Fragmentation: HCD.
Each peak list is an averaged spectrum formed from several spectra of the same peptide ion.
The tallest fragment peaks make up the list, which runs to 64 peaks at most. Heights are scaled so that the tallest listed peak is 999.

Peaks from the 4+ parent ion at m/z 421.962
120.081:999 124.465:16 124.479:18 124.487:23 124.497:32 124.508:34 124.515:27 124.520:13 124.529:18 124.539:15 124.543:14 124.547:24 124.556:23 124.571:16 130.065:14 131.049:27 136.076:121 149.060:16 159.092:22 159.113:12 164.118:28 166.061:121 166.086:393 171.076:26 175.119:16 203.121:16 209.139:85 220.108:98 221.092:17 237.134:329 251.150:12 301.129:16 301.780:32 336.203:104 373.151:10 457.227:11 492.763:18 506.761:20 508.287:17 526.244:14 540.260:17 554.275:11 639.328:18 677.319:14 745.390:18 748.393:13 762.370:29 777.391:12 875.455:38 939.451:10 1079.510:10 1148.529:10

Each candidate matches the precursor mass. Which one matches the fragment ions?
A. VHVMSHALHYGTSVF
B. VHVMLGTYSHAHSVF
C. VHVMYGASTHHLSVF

A, VHVMSHALHYGTSVF. Match counts for b and y ions: 7 for A, 3 for B and 3 for C.

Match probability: 99%
Assignments:
166.086	y1
237.134	b2
336.203	b3
554.275	b5
762.370	b7
875.455	b8
506.761	b9^2
209.139	a2
221.092	int YG
251.150	int LH
301.129	int HY
120.081	imm(F)
136.076	imm(Y)